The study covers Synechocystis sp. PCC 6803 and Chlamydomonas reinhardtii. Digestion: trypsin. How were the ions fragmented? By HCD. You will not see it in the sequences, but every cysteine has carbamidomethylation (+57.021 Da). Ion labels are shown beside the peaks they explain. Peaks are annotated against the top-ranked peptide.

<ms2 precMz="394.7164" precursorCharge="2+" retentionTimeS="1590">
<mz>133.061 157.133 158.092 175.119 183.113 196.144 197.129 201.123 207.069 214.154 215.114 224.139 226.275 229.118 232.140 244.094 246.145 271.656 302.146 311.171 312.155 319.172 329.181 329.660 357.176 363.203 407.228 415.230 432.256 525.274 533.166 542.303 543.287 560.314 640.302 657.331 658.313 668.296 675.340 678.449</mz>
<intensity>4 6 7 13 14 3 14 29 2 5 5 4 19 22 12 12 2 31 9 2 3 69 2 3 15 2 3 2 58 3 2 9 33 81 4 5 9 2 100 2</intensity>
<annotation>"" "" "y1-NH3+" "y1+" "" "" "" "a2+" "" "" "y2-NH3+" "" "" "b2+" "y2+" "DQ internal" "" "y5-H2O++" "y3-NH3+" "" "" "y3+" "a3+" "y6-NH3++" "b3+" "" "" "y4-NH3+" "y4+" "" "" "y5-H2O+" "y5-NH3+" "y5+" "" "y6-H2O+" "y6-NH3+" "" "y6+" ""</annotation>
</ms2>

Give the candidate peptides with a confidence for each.
LDQISGR (prob. 99%)

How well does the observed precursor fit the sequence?
Referenced to the computed m/z of 394.7167, the error is -0.7 ppm.

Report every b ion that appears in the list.
b2 and b3.

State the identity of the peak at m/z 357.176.
Identity of m/z 357.176: b3+ - the first 3 residues (LDQ), charge 1+.

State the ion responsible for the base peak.
m/z 675.340 is identified as y6+, representing the last 6 residues (DQISGR), charge 1+.